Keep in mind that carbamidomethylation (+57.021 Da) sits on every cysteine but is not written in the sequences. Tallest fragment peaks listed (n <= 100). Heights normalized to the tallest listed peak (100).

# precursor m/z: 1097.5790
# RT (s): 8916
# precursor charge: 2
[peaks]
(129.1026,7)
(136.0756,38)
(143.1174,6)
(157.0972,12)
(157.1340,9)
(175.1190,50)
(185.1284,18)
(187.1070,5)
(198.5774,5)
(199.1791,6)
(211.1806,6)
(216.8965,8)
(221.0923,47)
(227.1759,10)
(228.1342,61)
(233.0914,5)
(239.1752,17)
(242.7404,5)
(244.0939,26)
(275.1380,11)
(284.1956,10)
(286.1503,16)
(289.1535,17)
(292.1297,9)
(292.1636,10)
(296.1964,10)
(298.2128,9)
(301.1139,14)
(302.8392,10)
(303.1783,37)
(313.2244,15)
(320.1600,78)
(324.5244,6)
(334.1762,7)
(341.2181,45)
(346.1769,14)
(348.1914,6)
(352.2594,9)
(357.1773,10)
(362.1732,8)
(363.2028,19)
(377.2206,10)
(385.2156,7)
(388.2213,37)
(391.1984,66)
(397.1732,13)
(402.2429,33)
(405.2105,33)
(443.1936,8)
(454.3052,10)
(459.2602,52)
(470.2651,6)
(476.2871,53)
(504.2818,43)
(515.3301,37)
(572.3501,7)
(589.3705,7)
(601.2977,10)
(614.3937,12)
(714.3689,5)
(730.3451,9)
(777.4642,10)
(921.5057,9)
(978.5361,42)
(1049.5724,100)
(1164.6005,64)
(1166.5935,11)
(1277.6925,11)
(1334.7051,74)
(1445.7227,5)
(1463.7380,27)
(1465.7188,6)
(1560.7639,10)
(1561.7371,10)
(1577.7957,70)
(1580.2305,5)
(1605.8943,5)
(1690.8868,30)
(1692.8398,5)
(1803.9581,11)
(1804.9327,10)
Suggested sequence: YGVALINEGIDAGGSYVLVQR
Certainty: 99%
Mods: none; Formula: C98H156N26O31; Calculated mass: 2193.1430 Da; Matched intensity: 74%; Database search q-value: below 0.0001; Species: Proteus mirabilis; Neutral mass: 2193.143 Da
Peak labels:
int GV-CO: 129.1026
Y immonium: 136.0756
int GV: 157.0972
int AL-CO: 157.1340
y1+: 175.1190
int AL: 185.1284
int LI-CO: 199.1791
b2+: 221.0923
int LI: 227.1759
int IN: 228.1342
int NE: 244.0939
int VAL: 284.1956
y2-NH3+: 286.1503
a3+: 292.1636
int ALI: 298.2128
int NEG: 301.1139
y2+: 303.1783
b3+: 320.1600
int LIN: 341.2181
int INE: 357.1773
a4+: 363.2028
y3-NH3+: 385.2156
b4+: 391.1984
y3+: 402.2429
a5+: 476.2871
b5+: 504.2818
y4+: 515.3301
y5+: 614.3937
y6+: 777.4642
y8+: 921.5057
y9+: 978.5361
y10+: 1049.5724
y11+: 1164.6005
y12+: 1277.6925
y13+: 1334.7051
y14-H2O+: 1445.7227
y14+: 1463.7380
y15-NH3+: 1560.7639
y15+: 1577.7957
y16+: 1690.8868
y17+: 1803.9581

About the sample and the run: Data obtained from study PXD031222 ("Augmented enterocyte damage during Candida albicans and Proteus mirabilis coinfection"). The study's record names Candida albicans and Proteus mirabilis HI4320. Conditions of this sample: strain: HI4320; medium: KBM cell culture medium; treatment: none (unconditioned medium); time: 5 h. Digestion of the proteins employed trypsin. Which instrument? Q Exactive HF.